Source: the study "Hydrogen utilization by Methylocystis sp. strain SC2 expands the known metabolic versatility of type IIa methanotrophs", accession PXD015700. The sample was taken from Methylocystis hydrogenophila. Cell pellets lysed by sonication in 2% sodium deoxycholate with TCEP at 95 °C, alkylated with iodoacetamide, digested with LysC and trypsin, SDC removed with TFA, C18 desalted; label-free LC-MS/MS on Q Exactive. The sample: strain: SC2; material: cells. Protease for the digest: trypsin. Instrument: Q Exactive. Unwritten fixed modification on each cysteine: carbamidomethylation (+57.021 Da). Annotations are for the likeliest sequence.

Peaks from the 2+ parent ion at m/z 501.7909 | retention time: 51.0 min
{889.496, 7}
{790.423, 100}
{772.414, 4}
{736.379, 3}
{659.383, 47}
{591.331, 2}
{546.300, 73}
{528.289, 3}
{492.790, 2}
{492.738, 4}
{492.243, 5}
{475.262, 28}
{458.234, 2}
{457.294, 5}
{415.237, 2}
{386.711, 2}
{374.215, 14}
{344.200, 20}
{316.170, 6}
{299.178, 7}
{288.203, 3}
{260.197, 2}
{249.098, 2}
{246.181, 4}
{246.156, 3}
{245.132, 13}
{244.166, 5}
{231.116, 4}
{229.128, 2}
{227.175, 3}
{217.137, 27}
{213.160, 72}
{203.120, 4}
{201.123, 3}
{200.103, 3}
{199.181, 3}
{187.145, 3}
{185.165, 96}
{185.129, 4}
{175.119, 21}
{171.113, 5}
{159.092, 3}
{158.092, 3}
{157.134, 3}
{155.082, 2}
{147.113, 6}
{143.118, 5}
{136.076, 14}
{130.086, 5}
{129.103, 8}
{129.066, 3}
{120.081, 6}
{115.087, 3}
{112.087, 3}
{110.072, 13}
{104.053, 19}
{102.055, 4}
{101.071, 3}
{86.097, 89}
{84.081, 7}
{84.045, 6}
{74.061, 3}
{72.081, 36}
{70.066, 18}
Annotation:
m/z 175.119: y1 +R
m/z 246.156: y2 +A
m/z 374.215: y4 +GA
m/z 475.262: y5 +T
m/z 546.300: y6 +A
m/z 659.383: y7 +L
m/z 790.423: y8 +M
m/z 889.496: y9 +V
m/z 213.160: b2 +LV
m/z 344.200: b3 +M
m/z 158.092: y1-NH3
m/z 229.128: y2-NH3
m/z 458.234: y5-NH3
m/z 528.289: y6-H2O
m/z 772.414: y8-H2O
m/z 386.711: y8-H2O^2
m/z 185.165: a2
m/z 492.790: prec-H2O^2
m/z 101.071: int GA-CO
m/z 129.066: int GA
m/z 157.134: int LA-CO
m/z 185.129: int LA
m/z 200.103: int GAA
m/z 203.120: int VM-CO
m/z 217.137: int ML-CO
m/z 231.116: int VM
m/z 245.132: int ML
m/z 316.170: int MLA
m/z 415.237: int VMLA
m/z 72.081: V immonium
m/z 74.061: T immonium
m/z 86.097: L/I immonium
m/z 104.053: M immonium
m/z 112.087: R-NH3 immonium
Putative peptide: LVMLATGAAR (almost certain)
Mass error: -1.9 ppm
Share of listed intensity explained: 82%
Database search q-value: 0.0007